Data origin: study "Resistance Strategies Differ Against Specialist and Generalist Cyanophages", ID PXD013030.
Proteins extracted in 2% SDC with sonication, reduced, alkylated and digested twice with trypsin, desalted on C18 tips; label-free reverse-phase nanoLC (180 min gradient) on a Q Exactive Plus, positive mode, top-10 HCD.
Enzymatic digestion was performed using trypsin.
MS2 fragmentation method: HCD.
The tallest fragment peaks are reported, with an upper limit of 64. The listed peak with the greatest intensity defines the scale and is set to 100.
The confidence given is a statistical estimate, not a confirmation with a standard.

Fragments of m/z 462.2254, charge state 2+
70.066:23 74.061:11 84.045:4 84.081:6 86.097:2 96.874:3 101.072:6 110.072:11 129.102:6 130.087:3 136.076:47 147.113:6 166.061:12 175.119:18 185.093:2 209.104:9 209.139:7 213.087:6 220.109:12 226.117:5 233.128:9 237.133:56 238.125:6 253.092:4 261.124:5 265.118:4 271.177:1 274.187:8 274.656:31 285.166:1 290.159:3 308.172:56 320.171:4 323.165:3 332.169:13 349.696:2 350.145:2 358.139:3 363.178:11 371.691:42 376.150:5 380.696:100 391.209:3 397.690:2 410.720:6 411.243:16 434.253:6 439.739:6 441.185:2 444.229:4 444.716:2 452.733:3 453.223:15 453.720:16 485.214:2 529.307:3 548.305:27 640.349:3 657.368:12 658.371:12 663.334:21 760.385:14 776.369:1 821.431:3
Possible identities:
1) YPDHHVR: 0.90
Elemental formula: C41H58N14O11
Mass error: -5.1 ppm
Matched intensity: 67%
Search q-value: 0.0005
Specificity: one end was not made by the enzyme
Order not shown by the fragments: none
Peak labels:
175.12: y1 +R
274.19: y2 +V
411.24: y3 +H
548.31: y4 +H
274.66: y4(2+)
663.33: y5 +D
332.17: y5(2+)
760.39: y6 +P
380.70: y6(2+)
261.12: b2 +YP
376.15: b3 +D
323.17: y5-18(2+)
371.69: y6-18(2+)
358.14: b3-18
233.13: a2
453.22: prec-18(2+)
185.09: internal PD-28
209.14: internal HV-28
213.09: internal PD
237.13: internal HV
253.09: internal DH
350.15: internal PDH
70.07: imm P
110.07: imm H
136.08: imm Y
453.72: prec-18(2+) isotope